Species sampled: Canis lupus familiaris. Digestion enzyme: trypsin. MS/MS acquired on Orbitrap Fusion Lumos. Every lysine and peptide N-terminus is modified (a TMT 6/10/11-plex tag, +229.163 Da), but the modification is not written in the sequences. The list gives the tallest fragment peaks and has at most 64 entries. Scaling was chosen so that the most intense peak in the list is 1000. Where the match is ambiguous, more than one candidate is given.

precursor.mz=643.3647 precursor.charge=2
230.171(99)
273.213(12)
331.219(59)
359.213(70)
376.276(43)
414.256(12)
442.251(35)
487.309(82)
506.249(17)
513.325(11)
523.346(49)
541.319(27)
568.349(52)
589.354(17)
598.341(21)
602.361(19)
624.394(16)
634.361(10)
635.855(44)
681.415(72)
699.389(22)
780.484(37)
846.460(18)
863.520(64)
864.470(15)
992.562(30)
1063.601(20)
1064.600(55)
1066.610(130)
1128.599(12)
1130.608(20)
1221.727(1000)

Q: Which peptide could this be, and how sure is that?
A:
1) EM(+15.99)VGTFK [very strong, 99%]

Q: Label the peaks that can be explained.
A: y1+ +K 376.276 | y2+ +F 523.346 | y3+ +T 624.394 | y4+ +G 681.415 | y5+ +V 780.484 | b1+ +E 359.213 | b2+ +M(+15.99) 506.249 | y6-CH4SO+ 863.520 | b2-CH4SO+ 442.251 | b3-CH4SO+ 541.319 | b4-CH4SO+ 598.341 | b5-CH4SO+ 699.389 | b6-CH4SO+ 846.460 | a1+ 331.219 | p-H2O++ 634.361 | tag ion 230.171